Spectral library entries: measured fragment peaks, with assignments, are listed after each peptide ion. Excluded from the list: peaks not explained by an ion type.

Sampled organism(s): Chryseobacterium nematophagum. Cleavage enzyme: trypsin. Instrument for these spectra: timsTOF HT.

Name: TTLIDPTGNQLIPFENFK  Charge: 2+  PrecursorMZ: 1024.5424
(781.390 100) (y6+)
(2048.060 52) (prec+)
(1504.778 32) (y13+)
(1267.697 17) (b12+)
(544.299 13) (b5+)
(316.187 9) (b3+)
(894.474 9) (y7+)
(1619.817 8) (y14+)
(298.178 8) (b3-H2O+)
(429.274 5) (b4+)
(1007.547 5) (y8+)
(1249.655 5) (y10+)
(1732.892 5) (y15+)
(810.407 4) (y14++)
(342.202 4) (int(LID))
(684.333 4) (y5+)
(526.295 4) (b5-H2O+)
(537.268 3) (y4+)
(799.433 3) (b8+)
(1041.514 3) (b10+)
(401.277 3) (a4+)
(752.903 3) (y13++)
(1135.611 3) (y9+)
(1136.588 2) (b11-H2O+)
(408.224 2) (y3+)
(1845.968 2) (y16+)
(742.392 2) (b7+)
(1827.938 2) (y16-H2O+)
Reliability: very high, 99%

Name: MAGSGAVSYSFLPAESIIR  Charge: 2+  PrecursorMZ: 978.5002
(1955.991 100) (prec+)
(785.450 54) (y7+)
(574.264 14) (b7+)
(898.534 12) (y8+)
(1132.645 11) (y10+)
(556.254 9) (b7-H2O+)
(661.298 8) (b8+)
(1171.545 8) (b12+)
(546.271 7) (a7+)
(806.351 7) (b9-H2O+)
(475.193 7) (b6+)
(969.490 6) (prec-H2O++)
(1382.727 5) (y12+)
(1153.528 5) (b12-H2O+)
(1753.929 5) (y17+)
(1045.594 5) (y9+)
(1295.698 4) (y11+)
(824.359 4) (b9+)
(643.284 4) (b8-H2O+)
(488.318 4) (y4+)
(1824.952 4) (y18+)
(1058.452 3) (b11+)
Reliability: very high, 99%

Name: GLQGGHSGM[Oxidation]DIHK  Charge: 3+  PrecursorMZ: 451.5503
(583.259 100) (y11-NH3++)
(1182.524 70) (y11+)
(527.747 64) (y10++)
(803.368 48) (y7+)
(1118.532 34) (y11-CH4SO+)
(591.764 32) (y11++)
(582.760 28) (y11-H2O++)
(519.228 21) (y10-NH3++)
(739.374 21) (y7-CH4SO+)
(716.352 20) (y6+)
(512.282 17) (y4+)
(397.256 13) (y3+)
(499.227 12) (y9++)
(445.541 10) (prec-H2O+++)
Reliability: very high, 99%